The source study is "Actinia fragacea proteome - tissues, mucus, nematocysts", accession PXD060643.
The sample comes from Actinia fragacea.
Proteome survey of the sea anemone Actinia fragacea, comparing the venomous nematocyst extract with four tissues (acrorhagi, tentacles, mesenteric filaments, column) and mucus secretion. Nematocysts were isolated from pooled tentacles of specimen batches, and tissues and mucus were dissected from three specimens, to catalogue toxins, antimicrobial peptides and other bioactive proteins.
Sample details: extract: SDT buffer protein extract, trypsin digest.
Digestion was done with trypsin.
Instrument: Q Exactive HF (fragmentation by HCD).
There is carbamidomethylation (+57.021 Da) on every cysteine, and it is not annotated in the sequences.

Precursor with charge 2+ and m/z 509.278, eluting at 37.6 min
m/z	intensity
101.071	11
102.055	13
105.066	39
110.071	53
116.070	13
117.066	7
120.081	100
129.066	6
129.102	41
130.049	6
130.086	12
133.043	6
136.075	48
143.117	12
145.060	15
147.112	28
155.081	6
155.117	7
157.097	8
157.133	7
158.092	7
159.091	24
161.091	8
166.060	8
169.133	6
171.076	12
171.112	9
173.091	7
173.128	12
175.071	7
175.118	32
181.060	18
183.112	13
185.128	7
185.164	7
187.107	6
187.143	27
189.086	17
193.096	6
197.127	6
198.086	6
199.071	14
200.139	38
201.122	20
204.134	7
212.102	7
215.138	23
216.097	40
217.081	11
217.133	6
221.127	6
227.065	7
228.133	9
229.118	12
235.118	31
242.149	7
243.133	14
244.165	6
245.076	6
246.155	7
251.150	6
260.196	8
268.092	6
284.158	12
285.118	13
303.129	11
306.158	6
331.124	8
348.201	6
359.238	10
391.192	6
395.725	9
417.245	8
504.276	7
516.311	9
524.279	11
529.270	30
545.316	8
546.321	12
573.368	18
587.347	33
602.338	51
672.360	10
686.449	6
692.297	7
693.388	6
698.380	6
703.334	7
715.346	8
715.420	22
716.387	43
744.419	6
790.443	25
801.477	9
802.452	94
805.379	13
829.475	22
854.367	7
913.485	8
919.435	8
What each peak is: y(1) +R 175.12; y(2) +A 246.16; y(3) +I 359.24; y(4) +W 545.32; y(5) +G 602.34; y(6) +L 715.42; y(7) +S 802.45; b(2) +SQ 216.10; b(3) +S 303.13; y(1)-NH3 158.09; y(8)-NH3 913.49; b(2)-H2O 198.09; b(2)-NH3 199.07; b(3)-H2O 285.12; Imm-Q 101.07; Imm-W 159.09
Rank 1: SQSLGWIAR
Certainty: 99%
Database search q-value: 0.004; From protein: CD109 antigen (LOC116299474, A0A6P8I7L3); Observed mass: 1016.541 Da